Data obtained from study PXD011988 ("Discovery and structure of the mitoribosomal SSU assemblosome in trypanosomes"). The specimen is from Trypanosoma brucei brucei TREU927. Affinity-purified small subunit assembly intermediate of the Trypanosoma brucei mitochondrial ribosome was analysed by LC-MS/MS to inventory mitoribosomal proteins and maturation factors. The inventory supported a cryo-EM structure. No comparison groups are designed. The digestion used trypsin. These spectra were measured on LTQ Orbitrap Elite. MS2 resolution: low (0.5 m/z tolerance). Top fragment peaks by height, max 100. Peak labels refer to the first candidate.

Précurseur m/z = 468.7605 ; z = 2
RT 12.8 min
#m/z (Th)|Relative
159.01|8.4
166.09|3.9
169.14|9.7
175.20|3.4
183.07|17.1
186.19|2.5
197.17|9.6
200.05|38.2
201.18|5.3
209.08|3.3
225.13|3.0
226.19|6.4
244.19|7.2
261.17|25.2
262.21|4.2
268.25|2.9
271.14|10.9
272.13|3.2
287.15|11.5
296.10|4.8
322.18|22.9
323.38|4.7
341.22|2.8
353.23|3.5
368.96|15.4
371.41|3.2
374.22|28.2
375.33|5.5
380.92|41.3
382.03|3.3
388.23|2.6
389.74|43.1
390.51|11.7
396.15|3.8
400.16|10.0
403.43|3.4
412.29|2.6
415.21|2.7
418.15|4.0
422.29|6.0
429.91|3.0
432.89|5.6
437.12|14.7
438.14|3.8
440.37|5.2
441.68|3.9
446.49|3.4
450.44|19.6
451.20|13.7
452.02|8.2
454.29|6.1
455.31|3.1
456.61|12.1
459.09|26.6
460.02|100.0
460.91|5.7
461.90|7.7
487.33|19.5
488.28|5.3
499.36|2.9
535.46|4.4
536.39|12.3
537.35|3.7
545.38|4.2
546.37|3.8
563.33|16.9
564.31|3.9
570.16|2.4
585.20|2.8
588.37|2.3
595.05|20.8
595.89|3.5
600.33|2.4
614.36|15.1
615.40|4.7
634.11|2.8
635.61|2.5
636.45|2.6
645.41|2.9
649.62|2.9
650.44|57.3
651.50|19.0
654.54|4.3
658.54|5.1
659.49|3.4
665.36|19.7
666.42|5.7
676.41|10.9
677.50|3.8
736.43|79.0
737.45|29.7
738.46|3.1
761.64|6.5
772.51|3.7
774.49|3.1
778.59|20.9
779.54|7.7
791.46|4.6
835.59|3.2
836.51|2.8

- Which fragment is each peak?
  - 261.17: y_2
- 374.22: y_3
- 487.33: y_4
- 650.44: y_5
- 778.59: y_6
- 389.74: y_6(2+)
- 835.59: y_7
- 159.01: b_2
- 287.15: b_3
- 563.33: b_5
- 676.41: b_6
- 545.38: b_5-18
- 772.51: b_7-18
- 460.02: precursor-18(2+)
- 375.33: y_3+i
- 488.28: y_4+i
- 564.31: b_5+i
- 651.50: y_5+i
- 677.50: b_6+i
- 779.54: y_6+i

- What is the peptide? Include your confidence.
  TGQYLLNK (99%)